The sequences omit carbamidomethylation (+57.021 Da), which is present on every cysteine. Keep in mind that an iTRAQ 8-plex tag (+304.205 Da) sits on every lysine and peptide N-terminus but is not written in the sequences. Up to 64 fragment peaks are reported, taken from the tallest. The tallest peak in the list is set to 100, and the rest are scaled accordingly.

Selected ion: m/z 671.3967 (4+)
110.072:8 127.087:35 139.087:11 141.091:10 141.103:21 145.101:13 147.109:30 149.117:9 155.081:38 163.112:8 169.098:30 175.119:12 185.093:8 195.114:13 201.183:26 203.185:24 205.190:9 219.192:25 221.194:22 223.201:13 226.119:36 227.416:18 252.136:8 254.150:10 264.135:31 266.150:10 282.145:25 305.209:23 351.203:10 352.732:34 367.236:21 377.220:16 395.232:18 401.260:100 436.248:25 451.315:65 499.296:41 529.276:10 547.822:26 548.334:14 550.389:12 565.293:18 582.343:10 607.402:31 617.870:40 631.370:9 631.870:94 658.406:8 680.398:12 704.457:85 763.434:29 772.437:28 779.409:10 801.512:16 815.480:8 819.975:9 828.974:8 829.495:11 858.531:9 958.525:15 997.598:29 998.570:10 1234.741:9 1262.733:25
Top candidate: MEKPPAPPSLPAGPPGVK
Probability: 0.99
Competing matches: none
Modifications: only the fixed ones
Formula: C102[13C]21H204N29[15N]3O31S
Intensity explained: 69%
Order taken from the database: P5-A6, P8-S9, P11-A12
Labelled peaks:
451.315  y1
550.389  y2
607.402  y3
704.457  y4
352.732  y4(2+)
801.512  y5
401.260  y5(2+)
858.531  y6
436.248  b1
565.293  b2
997.598  b3
499.296  b3(2+)
547.822  b4(2+)
1262.733  b6
631.870  b6(2+)
680.398  b7(2+)
772.437  b9(2+)
828.974  b10(2+)
763.434  b9-H2O(2+)
819.975  b10-H2O(2+)
1234.741  a6
127.087  int. GP-CO
141.103  int. PA-CO
155.081  int. GP
169.098  int. PA
185.093  int. PS
195.114  int. PP
226.119  int. PAG
254.150  int. PGV
264.135  int. PPS-H2O
266.150  int. PPA
282.145  int. PPS
351.203  int. PPGV
305.209  cleaved tag

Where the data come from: The sample comes from Capra hircus. Sample details: strain: Anhui white goat; material: ovary; itraq mix: prepubertal and pubertal ovaries. Enzyme used for proteolysis: trypsin. Instrument used: Q Exactive HF.